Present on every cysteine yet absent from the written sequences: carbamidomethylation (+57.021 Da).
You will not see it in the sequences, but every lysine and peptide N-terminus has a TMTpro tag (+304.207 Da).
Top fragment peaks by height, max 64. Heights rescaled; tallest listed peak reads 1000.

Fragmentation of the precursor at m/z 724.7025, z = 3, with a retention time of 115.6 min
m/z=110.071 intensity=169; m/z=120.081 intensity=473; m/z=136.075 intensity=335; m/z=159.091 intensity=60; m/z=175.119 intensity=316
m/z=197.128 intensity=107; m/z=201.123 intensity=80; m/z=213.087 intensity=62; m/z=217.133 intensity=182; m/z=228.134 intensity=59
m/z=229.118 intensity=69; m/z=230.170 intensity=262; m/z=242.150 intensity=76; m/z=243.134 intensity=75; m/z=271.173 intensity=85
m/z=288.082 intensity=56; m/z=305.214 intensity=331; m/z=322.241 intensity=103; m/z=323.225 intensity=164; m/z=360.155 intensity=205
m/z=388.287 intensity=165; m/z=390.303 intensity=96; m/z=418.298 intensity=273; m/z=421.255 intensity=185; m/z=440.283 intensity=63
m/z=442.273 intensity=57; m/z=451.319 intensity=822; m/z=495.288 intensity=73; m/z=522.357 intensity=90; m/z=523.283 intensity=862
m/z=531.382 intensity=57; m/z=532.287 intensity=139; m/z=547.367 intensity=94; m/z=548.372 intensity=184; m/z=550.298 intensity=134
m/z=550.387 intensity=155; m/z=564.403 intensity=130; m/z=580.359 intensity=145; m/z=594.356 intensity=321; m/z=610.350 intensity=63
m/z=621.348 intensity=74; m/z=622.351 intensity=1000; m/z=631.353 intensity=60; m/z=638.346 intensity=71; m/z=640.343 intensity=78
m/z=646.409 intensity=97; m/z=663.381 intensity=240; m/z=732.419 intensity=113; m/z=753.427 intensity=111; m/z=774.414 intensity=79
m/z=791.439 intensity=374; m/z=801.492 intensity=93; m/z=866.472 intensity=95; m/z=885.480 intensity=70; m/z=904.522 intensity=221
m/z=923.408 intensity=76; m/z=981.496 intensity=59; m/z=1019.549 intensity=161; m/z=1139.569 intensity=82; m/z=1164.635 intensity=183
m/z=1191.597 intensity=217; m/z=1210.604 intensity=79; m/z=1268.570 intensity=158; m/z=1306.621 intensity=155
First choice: W[Dioxidation]VPFDGDDIQLEFVR
Confidence: 90%
Modifications: dioxidation on W1; Precursor mass error: -0.1 ppm; Explained intensity: 56%; Cleavages seen: 11 of 14; Taxon: Mus musculus; Measured neutral mass: 2171.086 Da; Stretches of unproven order: P3-F4, G6-D7, F13-V14
Matched peaks: immonium F 120.081, immonium W 159.091, y1 175.119, int VP 197.128, int DI-CO 201.123, int DI 229.118, int IQ 242.150, int LE 243.134, int DGD 288.082, tag ion 305.214, int PFD 360.155, y3 421.255, a1 495.288, b1 523.283, y4-H2O 532.287, y4 550.298, a2 594.356, b2 622.351, y5 663.381, y6-NH3 774.414, y6 791.439, b4 866.472, y7 904.522, b5 981.496, y8 1019.549, y10 1191.597, b8 1268.570, y11 1306.621

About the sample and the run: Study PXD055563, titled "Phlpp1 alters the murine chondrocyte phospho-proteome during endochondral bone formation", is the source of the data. In terms of species, the sample is from Mus musculus. The sample: material: chondrocytes; extract: total protein (unenriched); fraction: 01. Proteolytic enzyme: trypsin. The mass spectrometer was Orbitrap Fusion Lumos.